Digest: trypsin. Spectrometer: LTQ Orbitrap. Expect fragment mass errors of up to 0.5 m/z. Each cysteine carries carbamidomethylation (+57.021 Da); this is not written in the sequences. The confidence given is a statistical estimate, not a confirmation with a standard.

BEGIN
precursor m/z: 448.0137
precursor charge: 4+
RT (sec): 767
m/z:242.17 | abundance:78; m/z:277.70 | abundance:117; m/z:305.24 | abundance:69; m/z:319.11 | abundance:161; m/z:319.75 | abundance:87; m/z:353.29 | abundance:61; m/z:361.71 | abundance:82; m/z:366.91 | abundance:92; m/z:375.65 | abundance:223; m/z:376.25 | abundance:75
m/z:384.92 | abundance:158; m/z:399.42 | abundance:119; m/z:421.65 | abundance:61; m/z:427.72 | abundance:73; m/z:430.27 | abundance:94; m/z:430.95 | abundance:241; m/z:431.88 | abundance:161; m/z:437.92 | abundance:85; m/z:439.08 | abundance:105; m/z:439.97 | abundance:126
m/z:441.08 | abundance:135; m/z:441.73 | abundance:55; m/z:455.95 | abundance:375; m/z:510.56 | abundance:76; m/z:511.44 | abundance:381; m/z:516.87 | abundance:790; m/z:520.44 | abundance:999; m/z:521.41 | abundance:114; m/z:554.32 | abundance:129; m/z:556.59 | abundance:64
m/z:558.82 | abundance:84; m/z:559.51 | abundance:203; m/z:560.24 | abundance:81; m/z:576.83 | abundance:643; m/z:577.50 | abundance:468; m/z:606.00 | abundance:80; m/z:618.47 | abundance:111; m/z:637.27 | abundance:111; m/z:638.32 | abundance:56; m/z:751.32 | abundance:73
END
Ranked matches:
- IKPVAQLELKDPNAPR - 0.99
Mods: none
Chemical formula: C80H137N23O23
Calculated monoisotopic mass: 1788.0258 Da
Mass error: -0.0 ppm
Matched intensity: 59%
Observed mass: 1788.026 Da
Residues the ladder does not order: P3-A5, L9-D11, P12-R16
Peak assignments: y5 = 554.32, y5++ = 277.70, y8++ = 455.95, y9++ = 520.44, y10++ = 576.83, y10+++ = 384.92, y11+++ = 427.72, y14+++ = 516.87, y15+++ = 559.51, b2 = 242.17, b6 = 637.27, b6++ = 319.11, b7++ = 375.65, b11++ = 618.47, y4-H2O or b12-H2O+++ = 439.08, b6 isotope = 638.32